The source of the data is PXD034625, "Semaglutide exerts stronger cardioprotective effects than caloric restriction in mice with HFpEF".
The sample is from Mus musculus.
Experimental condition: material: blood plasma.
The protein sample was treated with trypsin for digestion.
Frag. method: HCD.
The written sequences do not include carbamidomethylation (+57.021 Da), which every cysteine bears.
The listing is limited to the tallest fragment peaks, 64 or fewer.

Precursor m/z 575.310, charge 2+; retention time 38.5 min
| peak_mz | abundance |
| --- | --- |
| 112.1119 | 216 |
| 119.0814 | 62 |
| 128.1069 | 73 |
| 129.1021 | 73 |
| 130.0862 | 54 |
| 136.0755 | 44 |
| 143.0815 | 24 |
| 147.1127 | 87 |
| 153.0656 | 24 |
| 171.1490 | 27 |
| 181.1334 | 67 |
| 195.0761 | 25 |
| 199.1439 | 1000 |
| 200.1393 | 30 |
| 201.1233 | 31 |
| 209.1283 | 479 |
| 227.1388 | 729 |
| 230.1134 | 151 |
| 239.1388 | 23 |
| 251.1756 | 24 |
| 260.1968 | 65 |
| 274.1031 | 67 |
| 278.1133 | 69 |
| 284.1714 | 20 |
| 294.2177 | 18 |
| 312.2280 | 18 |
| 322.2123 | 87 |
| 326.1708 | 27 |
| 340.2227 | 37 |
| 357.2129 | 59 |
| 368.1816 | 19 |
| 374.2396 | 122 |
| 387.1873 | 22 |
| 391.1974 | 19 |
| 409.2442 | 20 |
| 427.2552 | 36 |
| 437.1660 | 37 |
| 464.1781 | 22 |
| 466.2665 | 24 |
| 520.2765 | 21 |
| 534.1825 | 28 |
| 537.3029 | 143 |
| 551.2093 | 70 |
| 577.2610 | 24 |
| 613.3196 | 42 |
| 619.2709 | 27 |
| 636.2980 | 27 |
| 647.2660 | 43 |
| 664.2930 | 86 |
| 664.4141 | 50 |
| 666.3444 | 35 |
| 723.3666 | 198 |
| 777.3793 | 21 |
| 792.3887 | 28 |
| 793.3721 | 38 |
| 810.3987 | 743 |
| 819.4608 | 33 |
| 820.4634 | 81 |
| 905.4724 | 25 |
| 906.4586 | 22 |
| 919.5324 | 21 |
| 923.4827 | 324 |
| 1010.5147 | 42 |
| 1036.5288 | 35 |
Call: (+26.02)-LSISGEYNLK
Estimated confidence: 85%
Next best: other (15%)
Modifications: an acetaldehyde adduct on the N-terminus
Backbone bonds with an ion: 9 of 9
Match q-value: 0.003
Neutral mass: 1148.605 Da
What each peak is: 147.1127 = y1 | 260.1968 = y2 | 374.2396 = y3 | 537.3029 = y4 | 666.3444 = y5 | 723.3666 = y6 | 810.3987 = y7 | 923.4827 = y8 | 1010.5147 = y9 | 227.1388 = b2 | 340.2227 = b3 | 427.2552 = b4 | 613.3196 = b6 | 129.1021 = y1-H2O | 130.0862 = y1-NH3 | 357.2129 = y3-NH3 | 520.2765 = y4-NH3 | 792.3887 = y7-H2O | 793.3721 = y7-NH3 | 905.4724 = y8-H2O | 906.4586 = y8-NH3 | 209.1283 = b2-H2O | 322.2123 = b3-H2O | 409.2442 = b4-H2O | 466.2665 = b5-H2O | 112.1119 = a1 | 199.1439 = a2 | 312.2280 = a3 | 201.1233 = internal SI | 274.1031 = internal SGE | 278.1133 = internal YN | 387.1873 = internal ISGE | 391.1974 = internal YNL | 437.1660 = internal SGEY | 464.1781 = internal GEYN | 136.0755 = immonium Y